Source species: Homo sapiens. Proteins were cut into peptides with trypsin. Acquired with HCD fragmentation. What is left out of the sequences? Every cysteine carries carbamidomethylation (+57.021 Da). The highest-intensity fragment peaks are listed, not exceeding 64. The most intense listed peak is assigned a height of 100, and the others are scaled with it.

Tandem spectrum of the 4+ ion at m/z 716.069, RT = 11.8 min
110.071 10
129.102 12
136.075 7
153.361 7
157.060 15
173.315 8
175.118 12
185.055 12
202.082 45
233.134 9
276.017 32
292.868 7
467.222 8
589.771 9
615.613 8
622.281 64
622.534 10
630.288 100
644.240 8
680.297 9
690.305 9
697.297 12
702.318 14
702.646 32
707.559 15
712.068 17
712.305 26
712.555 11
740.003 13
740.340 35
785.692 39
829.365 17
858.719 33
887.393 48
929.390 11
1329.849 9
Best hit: SNSSMHITDCRLTN(+0.98)GSRYPNCAYR
Reliability: 0.90
Runners-up: n/a
Modified residues: deamidation on N14; Molecular formula: C115H181N39O41S3; Explained intensity: 58%; Cleavages seen: 8 of 23; Protein match: Ribonuclease pancreatic (RNASE1, P07998); Species: Homo sapiens; Precursor neutral mass: 2860.247 Da; Order taken from the database: S1-N2, T8-D9, C10-N14, G15-Y23
Interpreted peaks: {"175.118": "y1", "622.281": "y10++", "630.288": "y15+++", "702.318": "y17+++", "740.003": "y18+++", "785.692": "y19+++", "829.365": "y20+++", "887.393": "y22+++", "202.082": "b2", "644.240": "b6", "185.055": "b2-NH3", "467.222": "int HITD", "110.071": "immonium H", "136.075": "immonium Y", "702.646": "y17+++ iso1"}